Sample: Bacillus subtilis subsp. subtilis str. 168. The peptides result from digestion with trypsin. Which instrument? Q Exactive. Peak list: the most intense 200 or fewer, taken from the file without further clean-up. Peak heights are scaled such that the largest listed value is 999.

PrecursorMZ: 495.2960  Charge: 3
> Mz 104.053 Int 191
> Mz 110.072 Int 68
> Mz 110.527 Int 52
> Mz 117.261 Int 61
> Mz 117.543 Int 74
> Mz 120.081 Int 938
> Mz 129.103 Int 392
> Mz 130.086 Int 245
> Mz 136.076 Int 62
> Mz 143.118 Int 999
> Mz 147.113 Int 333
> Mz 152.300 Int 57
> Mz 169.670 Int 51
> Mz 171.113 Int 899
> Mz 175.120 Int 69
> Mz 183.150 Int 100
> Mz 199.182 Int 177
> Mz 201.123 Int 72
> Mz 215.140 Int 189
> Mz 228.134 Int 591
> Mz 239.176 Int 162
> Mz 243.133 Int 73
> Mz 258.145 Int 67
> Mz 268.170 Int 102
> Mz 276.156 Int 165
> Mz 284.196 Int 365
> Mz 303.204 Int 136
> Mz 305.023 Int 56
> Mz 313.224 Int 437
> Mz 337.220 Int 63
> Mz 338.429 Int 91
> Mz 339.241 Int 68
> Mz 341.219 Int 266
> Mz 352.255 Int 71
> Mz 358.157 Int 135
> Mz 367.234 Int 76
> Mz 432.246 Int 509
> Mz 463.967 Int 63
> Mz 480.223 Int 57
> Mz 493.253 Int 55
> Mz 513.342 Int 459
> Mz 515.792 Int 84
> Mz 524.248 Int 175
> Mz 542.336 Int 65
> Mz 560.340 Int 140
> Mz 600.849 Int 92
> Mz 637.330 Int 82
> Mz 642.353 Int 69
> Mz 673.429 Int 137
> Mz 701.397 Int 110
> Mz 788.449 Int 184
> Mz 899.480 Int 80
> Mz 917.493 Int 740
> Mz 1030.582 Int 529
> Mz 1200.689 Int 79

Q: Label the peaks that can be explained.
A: 147.113 is y(1)+, 276.156 is y(2)+, 432.246 is y(4)+, 560.340 is y(5)+, 673.429 is y(6)+, 337.220 is y(6)++, 788.449 is y(7)+, 917.493 is y(8)+, 1030.582 is y(9)+, 515.792 is y(9)++, 1200.689 is y(11)+, 600.849 is y(11)++, 171.113 is b(2)+, 284.196 is b(3)+, 341.219 is b(4)+, 129.103 is y(1)-H2O+, 130.086 is y(1)-NH3+, 258.145 is y(2)-H2O+, 542.336 is y(5)-H2O+, 899.480 is y(8)-H2O+, 143.118 is a(2)+, 313.224 is a(4)+, 215.140 is IE-CO internal, 228.134 is GLG internal, 243.133 is IE internal

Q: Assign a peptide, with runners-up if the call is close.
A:
1) LGLGLIEDIKGVEK, 99%

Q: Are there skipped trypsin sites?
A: 1 missed: after K10.

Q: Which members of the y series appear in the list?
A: y1, y2, y4, y5, y6, y7, y8, y9 and y11.

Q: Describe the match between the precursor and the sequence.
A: Calculated m/z 495.2959 implies an error of +0.3 ppm.

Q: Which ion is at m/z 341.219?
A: The ion observed at m/z 341.219 is b(4)+. It represents the first 4 residues (LGLG), charge 1+.